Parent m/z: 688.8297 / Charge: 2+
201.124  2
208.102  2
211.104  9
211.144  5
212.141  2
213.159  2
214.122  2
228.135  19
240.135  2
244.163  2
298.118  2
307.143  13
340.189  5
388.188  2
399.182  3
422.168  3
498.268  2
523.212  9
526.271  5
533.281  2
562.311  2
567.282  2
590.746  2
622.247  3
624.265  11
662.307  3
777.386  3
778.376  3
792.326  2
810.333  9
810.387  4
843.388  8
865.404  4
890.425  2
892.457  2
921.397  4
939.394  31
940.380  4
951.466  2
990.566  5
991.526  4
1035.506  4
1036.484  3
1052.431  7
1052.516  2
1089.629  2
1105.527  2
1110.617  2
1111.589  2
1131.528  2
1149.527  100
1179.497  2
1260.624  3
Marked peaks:
- 211.10: b2-NH3
- 211.14: internal PI
- 228.14: b2
- 307.14: y2
- 422.17: y3
- 523.21: y4
- 624.27: y5
- 792.33: y6-H2O
- 810.33: y6
- 939.39: y7
- 1052.52: b9-H2O
- 1131.53: y9-H2O
- 1149.53: y9
Candidate peptides: {"VQPIEWTTDC(cam)K": 0.99}
PTMs: carbamidomethylation on C10 | Formula: C60H93N15O20S | Precursor mass error: +0.5 ppm | Cleavages seen: 7 of 10 | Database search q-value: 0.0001 | Neutral mass: 1375.645 Da | Residues the ladder does not order: V1-Q2, P3-I4, C10-K11

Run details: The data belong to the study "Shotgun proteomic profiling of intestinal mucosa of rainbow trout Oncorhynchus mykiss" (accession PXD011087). Sample from Oncorhynchus mykiss. Experimental condition: material: posterior intestinal mucosa; treatment: Yersinia ruckeri biotype 1 (CSF007-82) bath exposure; time: 3 days post exposure; extract: FASP tryptic digest. Proteins were digested with trypsin. Analysis was carried out on TripleTOF 5600.